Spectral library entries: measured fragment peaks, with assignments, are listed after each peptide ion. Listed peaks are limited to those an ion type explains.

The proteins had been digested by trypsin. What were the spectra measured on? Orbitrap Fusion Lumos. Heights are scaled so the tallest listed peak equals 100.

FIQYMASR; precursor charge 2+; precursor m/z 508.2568
101.071;15 "imm(Q)"
120.081;59 "imm(F)"
136.076;14 "imm(Y)"
175.119;20 "y1"
233.165;72 "a2"
242.150;7 "internal IQ"
261.160;14 "b2"
333.189;13 "y3"
369.175;19 "y6-H2O++"
464.229;23 "y4"
627.293;57 "y5"
737.340;11 "b6-NH3"
738.327;20 "y6-NH3"
755.351;100 "y6"
868.438;10 "y7"
Confidence: 99%